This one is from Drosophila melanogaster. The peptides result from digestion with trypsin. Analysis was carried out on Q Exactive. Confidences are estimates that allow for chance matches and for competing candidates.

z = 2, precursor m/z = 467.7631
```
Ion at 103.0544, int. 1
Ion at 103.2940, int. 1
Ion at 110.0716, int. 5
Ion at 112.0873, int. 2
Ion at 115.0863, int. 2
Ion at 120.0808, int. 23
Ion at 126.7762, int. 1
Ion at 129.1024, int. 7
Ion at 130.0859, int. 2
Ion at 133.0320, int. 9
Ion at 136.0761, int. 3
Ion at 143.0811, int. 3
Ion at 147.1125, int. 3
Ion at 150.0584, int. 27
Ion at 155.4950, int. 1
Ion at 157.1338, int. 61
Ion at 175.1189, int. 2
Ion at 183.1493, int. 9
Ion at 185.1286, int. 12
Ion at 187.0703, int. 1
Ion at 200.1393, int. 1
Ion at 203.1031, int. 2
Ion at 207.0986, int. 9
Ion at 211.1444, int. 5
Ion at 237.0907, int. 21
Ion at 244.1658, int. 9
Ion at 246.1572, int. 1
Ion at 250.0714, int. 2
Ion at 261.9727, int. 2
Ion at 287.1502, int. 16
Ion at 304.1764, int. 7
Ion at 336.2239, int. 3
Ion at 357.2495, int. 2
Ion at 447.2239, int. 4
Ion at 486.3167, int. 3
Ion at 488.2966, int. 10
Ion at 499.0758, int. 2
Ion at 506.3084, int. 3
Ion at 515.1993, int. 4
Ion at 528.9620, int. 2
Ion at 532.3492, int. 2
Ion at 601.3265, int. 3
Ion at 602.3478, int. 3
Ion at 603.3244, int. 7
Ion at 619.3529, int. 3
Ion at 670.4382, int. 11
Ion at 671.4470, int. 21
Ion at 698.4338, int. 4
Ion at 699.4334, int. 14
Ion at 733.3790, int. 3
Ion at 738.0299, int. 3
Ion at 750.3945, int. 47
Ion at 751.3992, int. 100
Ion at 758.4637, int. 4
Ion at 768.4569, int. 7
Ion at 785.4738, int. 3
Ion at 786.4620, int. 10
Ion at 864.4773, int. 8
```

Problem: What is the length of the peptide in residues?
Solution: The peptide is 8 residues long.

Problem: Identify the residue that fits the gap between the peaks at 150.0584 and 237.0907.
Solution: It works out to 87.0323, which fits serine (S) (residue mass 87.0320).

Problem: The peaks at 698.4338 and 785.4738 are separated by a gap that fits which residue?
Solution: The step is 87.0400; serine (S) has residue mass 87.0320 and matches it.

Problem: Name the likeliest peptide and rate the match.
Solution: ALFRPISM (prob. 98%)

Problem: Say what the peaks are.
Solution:
| m/z | ion |
|---|---|
| 112.0873 | immonium R-NH3 |
| 120.0808 | immonium F |
| 150.0584 | y1 |
| 157.1338 | a2 |
| 183.1493 | int PI-CO |
| 185.1286 | b2 |
| 211.1444 | int PI |
| 237.0907 | y2 |
| 304.1764 | int FR |
| 447.2239 | y4 |
| 488.2966 | b4 |
| 603.3244 | y5 |
| 670.4382 | a6 |
| 698.4338 | b6 |
| 733.3790 | y6-NH3 |
| 750.3945 | y6 |
| 785.4738 | b7 |

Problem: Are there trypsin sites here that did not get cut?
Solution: No.